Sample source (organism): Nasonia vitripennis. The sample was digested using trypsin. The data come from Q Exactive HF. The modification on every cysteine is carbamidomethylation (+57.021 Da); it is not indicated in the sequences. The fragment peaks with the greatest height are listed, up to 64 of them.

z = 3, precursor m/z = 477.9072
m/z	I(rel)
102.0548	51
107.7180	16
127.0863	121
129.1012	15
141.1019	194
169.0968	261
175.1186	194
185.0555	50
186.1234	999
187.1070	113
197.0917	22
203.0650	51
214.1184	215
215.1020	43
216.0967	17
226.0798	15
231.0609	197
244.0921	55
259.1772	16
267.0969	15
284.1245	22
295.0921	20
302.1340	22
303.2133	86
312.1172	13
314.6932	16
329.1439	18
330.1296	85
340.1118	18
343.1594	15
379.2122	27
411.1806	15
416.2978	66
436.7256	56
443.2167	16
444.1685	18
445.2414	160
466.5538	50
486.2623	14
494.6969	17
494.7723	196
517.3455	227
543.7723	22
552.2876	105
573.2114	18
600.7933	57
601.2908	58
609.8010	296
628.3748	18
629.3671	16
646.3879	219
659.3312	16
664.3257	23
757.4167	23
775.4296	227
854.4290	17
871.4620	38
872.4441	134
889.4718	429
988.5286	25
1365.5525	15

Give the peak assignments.
175.1186	y1 +R
303.2133	y2 +K
416.2978	y3 +I
517.3455	y4 +T
259.1772	y4 2+
646.3879	y5 +E
775.4296	y6 +E
889.4718	y7 +N
445.2414	y7 2+
494.7723	y8 2+ +V
552.2876	y9 2+ +D
609.8010	y10 2+ +D
659.3312	y11 2+ +V
214.1184	b2 +NV
329.1439	b3 +D
444.1685	b4 +D
628.3748	y5-H2O
629.3671	y5-NH3
314.6932	y5-H2O 2+
757.4167	y6-H2O
379.2122	y6-H2O 2+
871.4620	y7-H2O
872.4441	y7-NH3
436.7256	y7-NH3 2+
486.2623	y8-NH3 2+
543.7723	y9-NH3 2+
600.7933	y10-H2O 2+
601.2908	y10-NH3 2+
197.0917	b2-NH3
312.1172	b3-NH3
186.1234	a2
187.1070	internal VD-CO
203.0650	internal DD-CO
215.1020	internal VD
216.0967	internal NE-CO
226.0798	internal NE-H2O
231.0609	internal DD
244.0921	internal NE
330.1296	internal VDD
343.1594	internal VNE
102.0548	E immonium

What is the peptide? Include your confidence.
NVDDVNEETIKR (prob. 99%)

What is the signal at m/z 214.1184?
The identity of the m/z 214.1184 peak is b2: the first 2 residues (NV), charge 1+.